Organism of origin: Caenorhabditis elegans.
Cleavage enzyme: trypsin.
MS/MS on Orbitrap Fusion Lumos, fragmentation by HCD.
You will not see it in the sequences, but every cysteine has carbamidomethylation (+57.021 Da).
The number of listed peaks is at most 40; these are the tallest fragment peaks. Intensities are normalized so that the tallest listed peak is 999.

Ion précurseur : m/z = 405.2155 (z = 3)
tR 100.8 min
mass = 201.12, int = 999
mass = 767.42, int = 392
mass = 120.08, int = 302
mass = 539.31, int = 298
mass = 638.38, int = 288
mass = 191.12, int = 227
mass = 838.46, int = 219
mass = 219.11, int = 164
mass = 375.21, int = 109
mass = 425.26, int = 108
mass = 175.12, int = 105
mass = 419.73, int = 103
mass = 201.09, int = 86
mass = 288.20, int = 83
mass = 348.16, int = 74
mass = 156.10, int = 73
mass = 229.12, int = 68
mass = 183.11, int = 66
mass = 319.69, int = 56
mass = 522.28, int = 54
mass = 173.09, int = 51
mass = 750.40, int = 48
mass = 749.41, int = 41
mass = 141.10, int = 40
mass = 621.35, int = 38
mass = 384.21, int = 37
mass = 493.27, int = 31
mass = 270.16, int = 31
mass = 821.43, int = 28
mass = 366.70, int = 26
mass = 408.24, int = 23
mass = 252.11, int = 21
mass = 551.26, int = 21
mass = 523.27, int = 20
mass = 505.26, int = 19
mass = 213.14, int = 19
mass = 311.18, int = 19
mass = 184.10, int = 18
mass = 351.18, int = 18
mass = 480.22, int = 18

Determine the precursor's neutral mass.
The expression (m/z − 1.00728) × 3 evaluates to 1212.625 Da.

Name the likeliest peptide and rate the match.
- DIFAEVNHIR | 99%

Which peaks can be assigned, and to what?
{"175.12": "y1", "288.20": "y2", "425.26": "y3", "213.14": "y3 2+", "539.31": "y4", "270.16": "y4 2+", "638.38": "y5", "319.69": "y5 2+", "767.42": "y6", "384.21": "y6 2+", "838.46": "y7", "419.73": "y7 2+", "493.27": "y8 2+", "229.12": "b2", "408.24": "y3-NH3", "522.28": "y4-NH3", "621.35": "y5-NH3", "311.18": "y5-NH3 2+", "749.41": "y6-H2O", "750.40": "y6-NH3", "375.21": "y6-H2O 2+", "821.43": "y7-NH3", "201.12": "a2", "173.09": "AE-CO internal", "191.12": "FA-CO internal", "201.09": "AE internal", "219.11": "FA internal", "252.11": "NH internal", "348.16": "FAE internal", "351.18": "VNH internal", "480.22": "EVNH internal", "120.08": "imm. F"}

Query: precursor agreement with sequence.
The expected m/z is 405.2157, making the error -0.4 ppm.

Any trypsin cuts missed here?
There are none.

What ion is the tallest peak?
m/z 201.12 = a2; the first 2 residues (DI), charge 1+, minus CO.

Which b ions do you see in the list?
b2.